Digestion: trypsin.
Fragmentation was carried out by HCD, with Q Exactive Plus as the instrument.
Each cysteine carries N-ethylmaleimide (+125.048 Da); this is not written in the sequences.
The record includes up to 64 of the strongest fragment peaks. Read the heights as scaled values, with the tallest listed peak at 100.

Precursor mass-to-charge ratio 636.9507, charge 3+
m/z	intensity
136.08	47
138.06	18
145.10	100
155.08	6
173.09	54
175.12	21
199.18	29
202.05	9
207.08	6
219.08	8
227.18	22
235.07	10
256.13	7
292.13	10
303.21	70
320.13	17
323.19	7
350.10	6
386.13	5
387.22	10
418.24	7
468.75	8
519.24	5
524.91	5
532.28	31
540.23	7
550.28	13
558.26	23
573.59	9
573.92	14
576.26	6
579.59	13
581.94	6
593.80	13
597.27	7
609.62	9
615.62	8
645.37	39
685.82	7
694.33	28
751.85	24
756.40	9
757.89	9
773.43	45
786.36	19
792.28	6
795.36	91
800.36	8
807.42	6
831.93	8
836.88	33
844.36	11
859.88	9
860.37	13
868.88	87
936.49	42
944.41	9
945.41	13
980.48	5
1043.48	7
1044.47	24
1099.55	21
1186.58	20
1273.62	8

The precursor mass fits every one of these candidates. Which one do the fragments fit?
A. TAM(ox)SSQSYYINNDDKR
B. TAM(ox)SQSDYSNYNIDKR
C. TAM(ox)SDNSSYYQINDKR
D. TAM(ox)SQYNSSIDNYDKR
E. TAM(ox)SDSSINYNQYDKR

Choice C, TAM(ox)SDNSSYYQINDKR.

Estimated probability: 0.99
Annotated peaks:
- y1, 175.12
- y2, 303.21
- y3, 418.24
- y4, 532.28
- y5, 645.37
- y5^2, 323.19
- y6, 773.43
- y6^2, 387.22
- y7, 936.49
- y7^2, 468.75
- y8, 1099.55
- y8^2, 550.28
- y9, 1186.58
- y9^2, 593.80
- y10, 1273.62
- y11^2, 694.33
- y12^2, 751.85
- y13^2, 795.36
- y14^2, 868.88
- y14^3, 579.59
- b2, 173.09
- b3, 320.13
- y6-NH3, 756.40
- y11-NH3^2, 685.82
- y13-H2O^2, 786.36
- y14-CH4SO^2, 836.88
- y14-H2O^2, 859.88
- y14-NH3^2, 860.37
- b2-H2O, 155.08
- b3-CH4SO, 256.13
- b8-H2O, 792.28
- a2, 145.10
- a3, 292.13
- prec-CH4SO^3, 615.62
- int M(ox)S-CO, 207.08
- int AM(ox), 219.08
- int M(ox)S, 235.07
- int M(ox)SD, 350.10
- imm. Y, 136.08